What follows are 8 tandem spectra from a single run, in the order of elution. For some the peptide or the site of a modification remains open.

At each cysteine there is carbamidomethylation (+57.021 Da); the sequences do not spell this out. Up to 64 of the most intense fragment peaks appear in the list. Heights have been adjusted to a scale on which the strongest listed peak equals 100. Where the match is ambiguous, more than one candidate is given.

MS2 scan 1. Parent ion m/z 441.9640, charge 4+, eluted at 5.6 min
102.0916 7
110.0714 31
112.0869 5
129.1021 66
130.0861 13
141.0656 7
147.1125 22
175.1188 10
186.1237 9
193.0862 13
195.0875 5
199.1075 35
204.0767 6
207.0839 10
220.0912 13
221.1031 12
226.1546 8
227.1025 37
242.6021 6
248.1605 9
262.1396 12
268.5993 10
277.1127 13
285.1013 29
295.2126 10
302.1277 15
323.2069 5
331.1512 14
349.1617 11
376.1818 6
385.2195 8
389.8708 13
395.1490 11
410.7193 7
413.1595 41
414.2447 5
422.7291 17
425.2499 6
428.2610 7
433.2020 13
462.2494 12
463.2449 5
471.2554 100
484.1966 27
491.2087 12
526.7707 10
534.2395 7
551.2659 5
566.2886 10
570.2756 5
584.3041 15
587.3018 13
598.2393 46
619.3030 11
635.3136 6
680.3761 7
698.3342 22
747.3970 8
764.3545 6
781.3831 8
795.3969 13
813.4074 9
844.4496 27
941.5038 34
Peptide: HM(+15.99)QANPEPPKKN(+0.98)NDK
Certainty: 85%
Other possibilities: HM(+15.99)QANPEPPKKNN(+0.98)DK (prob. 5%); H(+15.99)MQANPEPPKKN(+0.98)NDK (prob. 5%)
The fragments leave the site open.
Modifications: oxidation on M2 and deamidation on N12
Precursor mass error: +0.5 ppm
Observed mass: 1763.827 Da
Peak identities (top candidate):
110.07 → immonium H
129.10 → y1-H2O
130.09 → y1-NH3
147.11 → y1
199.11 → internal-PE-CO
207.08 → b3^2+
221.10 → b2-CH4SO
226.15 → internal-PK
227.10 → internal-PE
242.60 → b4^2+
262.14 → y2
285.10 → b2
323.21 → internal-PPK
349.16 → b3-CH4SO
376.18 → y3
389.87 → y10^3+
395.15 → b3-H2O
413.16 → b3
422.73 → y7^2+
462.25 → y8-H2O^2+
471.26 → y8^2+
484.20 → b4
491.21 → y4
526.77 → y9-H2O^2+
534.24 → b5-CH4SO
584.30 → y10^2+
598.24 → b5
619.30 → y5
680.38 → internal-PPKKN(+0.98)N
747.40 → y6
844.45 → y7
941.50 → y8

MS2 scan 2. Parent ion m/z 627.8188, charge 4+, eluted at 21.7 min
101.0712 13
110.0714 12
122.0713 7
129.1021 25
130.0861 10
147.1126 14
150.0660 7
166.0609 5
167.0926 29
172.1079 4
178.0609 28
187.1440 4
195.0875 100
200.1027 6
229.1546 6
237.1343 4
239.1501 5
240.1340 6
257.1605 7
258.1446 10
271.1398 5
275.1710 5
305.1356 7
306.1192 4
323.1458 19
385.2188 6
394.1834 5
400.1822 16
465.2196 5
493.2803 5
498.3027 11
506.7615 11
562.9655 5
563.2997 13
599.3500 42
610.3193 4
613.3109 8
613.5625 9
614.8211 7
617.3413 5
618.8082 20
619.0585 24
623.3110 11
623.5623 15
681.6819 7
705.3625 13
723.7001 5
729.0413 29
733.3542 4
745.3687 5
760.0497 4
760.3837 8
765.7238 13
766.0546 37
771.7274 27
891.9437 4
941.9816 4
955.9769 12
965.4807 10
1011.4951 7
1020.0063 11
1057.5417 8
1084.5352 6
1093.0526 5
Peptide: GHQAALGLMERDQDRGQQLQQK as its M+1 isotope
Certainty: 90%
Modifications: none
Observed mass: 2507.246 Da (M+1 peak)
Peak identities:
101.07 → immonium Q
110.07 → immonium H
129.10 → y1-H2O
130.09 → y1-NH3
147.11 → y1
167.09 → a2
172.11 → internal-QA-CO
195.09 → b2
200.10 → internal-QA
257.16 → y2-H2O
258.14 → y2-NH3
271.14 → internal-QAA
275.17 → y2
305.14 → b3-H2O
306.12 → b3-NH3
323.15 → b3
385.22 → y3-H2O
394.18 → b4
465.22 → b5
493.28 → y8^2+
498.30 → y4-H2O
613.31 → y21^4+
613.56 → y21^4+ iso1
614.82 → y10^2+
623.31 → precursor-NH3^4+
623.56 → precursor-NH3^4+ iso1
681.68 → y17^3+
705.36 → y18^3+
729.04 → y19^3+
771.73 → y20^3+
965.48 → y16^2+
1057.54 → y18^2+
1093.05 → y19^2+

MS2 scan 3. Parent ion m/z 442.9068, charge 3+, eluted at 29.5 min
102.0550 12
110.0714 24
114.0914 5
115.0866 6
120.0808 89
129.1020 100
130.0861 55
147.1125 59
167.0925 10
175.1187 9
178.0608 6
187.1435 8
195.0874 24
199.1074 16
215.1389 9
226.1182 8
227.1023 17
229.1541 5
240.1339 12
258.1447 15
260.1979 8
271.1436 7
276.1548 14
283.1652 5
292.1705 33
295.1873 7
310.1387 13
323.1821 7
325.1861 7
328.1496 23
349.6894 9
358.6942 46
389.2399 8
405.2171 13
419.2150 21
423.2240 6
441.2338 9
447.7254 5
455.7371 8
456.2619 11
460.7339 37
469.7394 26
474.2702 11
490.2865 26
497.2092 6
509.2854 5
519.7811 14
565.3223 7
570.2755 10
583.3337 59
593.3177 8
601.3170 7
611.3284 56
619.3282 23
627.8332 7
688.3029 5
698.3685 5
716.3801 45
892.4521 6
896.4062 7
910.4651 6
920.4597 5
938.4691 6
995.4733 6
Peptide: (+27.99)-LFKGHPETLEK
Certainty: 90%
Modifications: formylation on the N-terminus
Precursor mass error: +0.5 ppm
Observed mass: 1325.699 Da
Peak identities:
102.06 → immonium E
110.07 → immonium H
114.09 → a1
120.08 → immonium F
129.10 → y1-H2O
130.09 → y1-NH3
147.11 → y1
167.09 → internal-GH-CO
187.14 → internal-TL-CO
195.09 → internal-GH
199.11 → internal-PE-CO
215.14 → internal-TL
227.10 → internal-PE
258.14 → y2-H2O
271.14 → b2-H2O
276.15 → y2
310.14 → internal-PET-H2O
323.18 → internal-KGH
328.15 → internal-PET
349.69 → y6-H2O^2+
358.69 → y6^2+
389.24 → y3
419.22 → b7^2+
441.23 → internal-PETL
455.74 → y8^2+
456.26 → b4-H2O
460.73 → b8-H2O^2+
469.74 → b8^2+
474.27 → b4
490.29 → y4
519.78 → y9^2+
570.28 → internal-PETLE
583.33 → a5
593.32 → y10^2+
601.32 → y5-H2O
611.33 → b5
619.33 → y5
698.37 → y6-H2O
716.38 → y6
892.45 → y8-H2O
910.47 → y8
920.46 → b8-H2O
938.47 → b8

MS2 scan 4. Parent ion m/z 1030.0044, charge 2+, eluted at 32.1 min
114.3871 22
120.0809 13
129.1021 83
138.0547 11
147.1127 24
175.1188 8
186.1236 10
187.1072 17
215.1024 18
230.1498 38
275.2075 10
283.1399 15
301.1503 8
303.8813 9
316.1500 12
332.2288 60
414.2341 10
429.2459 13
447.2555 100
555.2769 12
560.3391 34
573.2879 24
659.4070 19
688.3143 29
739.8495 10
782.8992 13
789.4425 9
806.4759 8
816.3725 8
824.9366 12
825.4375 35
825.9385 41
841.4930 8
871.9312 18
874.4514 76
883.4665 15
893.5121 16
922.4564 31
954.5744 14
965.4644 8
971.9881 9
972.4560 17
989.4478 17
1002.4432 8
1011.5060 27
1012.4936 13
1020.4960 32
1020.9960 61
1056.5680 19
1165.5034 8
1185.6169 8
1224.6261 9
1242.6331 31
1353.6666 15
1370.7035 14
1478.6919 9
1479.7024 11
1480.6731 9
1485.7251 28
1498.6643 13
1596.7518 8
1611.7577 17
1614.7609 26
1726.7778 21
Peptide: DVTKEDQGEYSFVIDGKK as its M+1 isotope
Certainty: 99%
Modifications: none
Observed mass: 2057.994 Da (M+1 peak)
Peak identities:
120.08 → immonium F
129.10 → y1-H2O
147.11 → y1
186.12 → internal-GK
187.11 → a2
215.10 → b2
230.15 → internal-TK
275.21 → y2
301.15 → internal-DGK
316.15 → b3
332.23 → y3
414.23 → internal-IDGK
429.25 → y4-H2O
447.26 → y4
555.28 → b5-H2O
560.34 → y5
573.29 → b5
659.41 → y6
688.31 → b6
789.44 → y7-NH3
806.48 → y7
816.37 → b7
871.93 → y15^2+
893.51 → y8
922.46 → y16^2+
971.99 → y17^2+
1002.44 → b9
1020.50 → precursor-H2O^2+
1021.00 → precursor-NH3^2+
1056.57 → y9
1165.50 → b10
1185.62 → y10
1224.63 → y11-H2O
1242.63 → y11
1353.67 → y12-NH3
1370.70 → y12
1485.73 → y13
1498.66 → b13
1596.75 → y14-H2O
1611.76 → b14
1614.76 → y14
1726.78 → b15

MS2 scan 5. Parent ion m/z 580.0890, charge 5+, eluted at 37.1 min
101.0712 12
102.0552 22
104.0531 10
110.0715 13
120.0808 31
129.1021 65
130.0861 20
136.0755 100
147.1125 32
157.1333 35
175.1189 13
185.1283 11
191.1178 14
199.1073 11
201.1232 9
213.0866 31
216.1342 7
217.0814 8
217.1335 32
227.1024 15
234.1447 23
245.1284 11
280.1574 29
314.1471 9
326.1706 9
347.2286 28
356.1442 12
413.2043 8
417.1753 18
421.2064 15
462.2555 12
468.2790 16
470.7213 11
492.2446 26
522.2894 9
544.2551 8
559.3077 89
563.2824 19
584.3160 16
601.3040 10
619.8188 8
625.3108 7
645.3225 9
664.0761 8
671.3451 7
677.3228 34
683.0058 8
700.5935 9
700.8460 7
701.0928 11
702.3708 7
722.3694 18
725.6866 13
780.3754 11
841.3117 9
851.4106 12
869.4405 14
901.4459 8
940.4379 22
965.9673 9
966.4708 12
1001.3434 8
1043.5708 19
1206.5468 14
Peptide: PFGN(+0.98)THNKFKLNYKPEEEYPDLSK
Certainty: 60%
Other possibilities: PFGNTHN(+0.98)KFKLNYKPEEEYPDLSK (prob. 15%); PFGNTHNKFKLN(+0.98)YKPEEEYPDLSK (prob. 15%)
The fragments leave the site open.
Observed mass: 2895.409 Da
Peak identities (top candidate):
102.06 → immonium E
110.07 → immonium H
120.08 → immonium F
129.10 → y1-H2O
130.09 → y1-NH3
136.08 → immonium Y
147.11 → y1
199.11 → internal-PE-CO
201.12 → internal-LS
213.09 → internal-PD
216.13 → y2-H2O
217.08 → internal-N(+0.98)T
217.13 → a2
227.10 → internal-PE
234.14 → y2
245.13 → b2
280.16 → y5^2+
326.17 → internal-PDL
347.23 → y3
356.14 → internal-PEE
413.20 → internal-PDLS
417.18 → b4
462.26 → y4
559.31 → y5
722.37 → y6
725.69 → b18^3+
851.41 → y7
1206.55 → y10

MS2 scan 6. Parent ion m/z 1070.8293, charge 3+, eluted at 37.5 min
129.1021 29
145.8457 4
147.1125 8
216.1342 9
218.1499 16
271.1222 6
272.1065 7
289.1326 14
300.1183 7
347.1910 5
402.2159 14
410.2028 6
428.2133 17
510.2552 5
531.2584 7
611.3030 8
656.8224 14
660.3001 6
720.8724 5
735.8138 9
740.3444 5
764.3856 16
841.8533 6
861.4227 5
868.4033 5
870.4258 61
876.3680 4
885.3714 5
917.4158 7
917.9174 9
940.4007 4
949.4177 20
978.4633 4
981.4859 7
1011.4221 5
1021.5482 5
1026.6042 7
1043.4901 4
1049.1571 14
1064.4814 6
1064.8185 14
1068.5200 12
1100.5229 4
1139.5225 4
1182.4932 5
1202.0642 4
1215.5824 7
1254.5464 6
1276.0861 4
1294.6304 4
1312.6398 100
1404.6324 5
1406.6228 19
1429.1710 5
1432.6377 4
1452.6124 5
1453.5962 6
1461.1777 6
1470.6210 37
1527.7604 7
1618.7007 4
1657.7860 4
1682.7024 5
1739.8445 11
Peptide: CKLEEM(+15.99)GFKDTDPDSKPFSLQETYEAK as its M+1 isotope
Certainty: 99%
Modifications: oxidation on M6
Observed mass: 3209.466 Da (M+1 peak)
Peak identities:
129.10 → y1-H2O
147.11 → y1
216.13 → internal-SK
218.15 → y2
271.12 → b2-H2O
272.11 → b2-NH3
289.13 → b2
300.12 → internal-PDS
347.19 → y3
402.22 → b3
428.21 → internal-PDSK
510.26 → y4
531.26 → b4
611.30 → y5
656.82 → y11^2+
660.30 → b5
720.87 → y12^2+
735.81 → b12^2+
740.34 → y6
764.39 → y13^2+
841.85 → b14^2+
861.42 → y15-H2O^2+
868.40 → y7
870.43 → y15^2+
876.37 → b15-H2O^2+
885.37 → b15^2+
949.42 → b16^2+
978.46 → y17^2+
981.49 → y8
1011.42 → b8
1049.16 → precursor-CH4SO^3+
1064.48 → precursor-H2O^3+
1064.82 → precursor-NH3^3+
1068.52 → y9
1139.52 → b9
1202.06 → y21^2+
1215.58 → y10
1254.55 → b10
1294.63 → y11-H2O
1312.64 → y11
1404.63 → y24^2+
1406.62 → b12-CH4SO
1429.17 → y25-CH4SO^2+
1452.61 → b12-H2O
1453.60 → b12-NH3
1461.18 → y25^2+
1470.62 → b12
1527.76 → y13
1618.70 → b14-CH4SO
1682.70 → b14
1739.84 → y15

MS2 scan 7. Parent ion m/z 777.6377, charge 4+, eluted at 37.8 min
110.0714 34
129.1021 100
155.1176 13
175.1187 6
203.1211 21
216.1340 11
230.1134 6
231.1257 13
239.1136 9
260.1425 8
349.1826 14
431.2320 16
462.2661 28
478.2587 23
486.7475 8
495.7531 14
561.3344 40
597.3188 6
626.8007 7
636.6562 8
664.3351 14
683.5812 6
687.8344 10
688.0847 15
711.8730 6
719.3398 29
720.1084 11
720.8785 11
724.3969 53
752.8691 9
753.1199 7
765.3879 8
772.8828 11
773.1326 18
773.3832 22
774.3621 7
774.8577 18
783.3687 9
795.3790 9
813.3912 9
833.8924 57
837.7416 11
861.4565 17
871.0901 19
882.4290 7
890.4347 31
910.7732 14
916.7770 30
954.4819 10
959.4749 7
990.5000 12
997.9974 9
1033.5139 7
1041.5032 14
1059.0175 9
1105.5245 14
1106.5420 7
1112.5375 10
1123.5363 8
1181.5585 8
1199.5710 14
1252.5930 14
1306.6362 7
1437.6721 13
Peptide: VMKHTTDLDASKITQGQFDEHYVLSSR as its M+1 isotope
Certainty: 99%
Modifications: none
Observed mass: 3106.522 Da (M+1 peak)
Peak identities:
110.07 → immonium H
175.12 → y1
203.12 → a2
216.13 → internal-SK
230.11 → internal-TQ
239.11 → internal-HT
260.14 → internal-MK
349.18 → y3
431.23 → y7^2+
462.27 → y4
478.26 → b4-H2O
486.75 → y8-H2O^2+
495.75 → y8^2+
561.33 → y5
597.32 → b5
626.80 → y10^2+
636.66 → y16^3+
664.34 → b12^2+
687.83 → y24^4+
688.08 → y24^4+ iso1
711.87 → b13-H2O^2+
719.34 → y12^2+
720.88 → b13^2+
724.40 → y6
765.39 → y20^3+
772.88 → precursor-H2O^4+
773.13 → precursor-NH3^4+
773.38 → precursor-NH3^4+ iso1
774.36 → y13-H2O^2+
774.86 → y13-NH3^2+
783.37 → y13^2+
795.38 → b7-H2O
813.39 → b7
833.89 → y14^2+
861.46 → y7
871.09 → y23^3+
882.43 → b23^3+
890.43 → y15^2+
916.78 → y24^3+
954.48 → y16^2+
959.47 → y25^3+
990.50 → y8
998.00 → y17^2+
1033.51 → y18^2+
1041.50 → b9
1059.02 → b19^2+
1105.52 → y9
1112.54 → b10
1123.54 → b20^2+
1181.56 → b11-H2O
1199.57 → b11
1252.59 → y10
1437.67 → y12

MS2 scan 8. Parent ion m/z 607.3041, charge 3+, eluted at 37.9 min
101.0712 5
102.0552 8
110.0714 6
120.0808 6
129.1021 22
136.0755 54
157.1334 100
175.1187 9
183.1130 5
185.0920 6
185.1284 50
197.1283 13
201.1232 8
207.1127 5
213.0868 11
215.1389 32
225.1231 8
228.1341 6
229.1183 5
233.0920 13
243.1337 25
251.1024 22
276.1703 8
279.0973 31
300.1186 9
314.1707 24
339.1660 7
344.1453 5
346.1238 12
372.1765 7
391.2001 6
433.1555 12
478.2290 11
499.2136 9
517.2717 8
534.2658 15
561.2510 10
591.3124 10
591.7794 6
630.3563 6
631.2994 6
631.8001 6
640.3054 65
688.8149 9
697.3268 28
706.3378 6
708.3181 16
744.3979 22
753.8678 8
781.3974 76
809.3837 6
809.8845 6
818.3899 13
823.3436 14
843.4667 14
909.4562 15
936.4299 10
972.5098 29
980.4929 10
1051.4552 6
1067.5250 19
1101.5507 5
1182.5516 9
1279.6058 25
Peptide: AIEINPDSAQPYKW(+31.99)R
Certainty: 85%
Modifications: dioxidation on W14
Precursor mass error: +0.2 ppm
Observed mass: 1818.890 Da
Peak identities:
101.07 → immonium Q
102.06 → immonium E
136.08 → immonium Y
157.13 → a2
175.12 → y1
185.09 → internal-PD-CO
185.13 → b2
213.09 → internal-PD
215.14 → internal-IE-CO
225.12 → internal-IE-H2O
228.13 → internal-IN
243.13 → internal-IE
300.12 → internal-PDS
314.17 → b3
391.20 → y5^2+
499.21 → internal-PDSAQ
534.27 → y8^2+
591.78 → y9^2+
631.30 → y10-H2O^2+
631.80 → y10-H2O^2+ iso1
640.31 → y10^2+
688.81 → y11-NH3^2+
697.33 → y11^2+
753.87 → y12^2+
781.40 → y5
809.38 → y13-H2O^2+
809.88 → y13-NH3^2+
818.39 → y13^2+
909.46 → y6
980.49 → y7
1067.53 → y8
1182.55 → y9
1279.61 → y10

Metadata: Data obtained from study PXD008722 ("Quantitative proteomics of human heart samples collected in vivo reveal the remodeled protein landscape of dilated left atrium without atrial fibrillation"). Derived from Homo sapiens. Experimental condition: material: right atrium biopsy; clinical group: mitral valve regurgitation; fraction: 10. The digest was prepared with trypsin. Instrument: Q Exactive; fragmentation: HCD.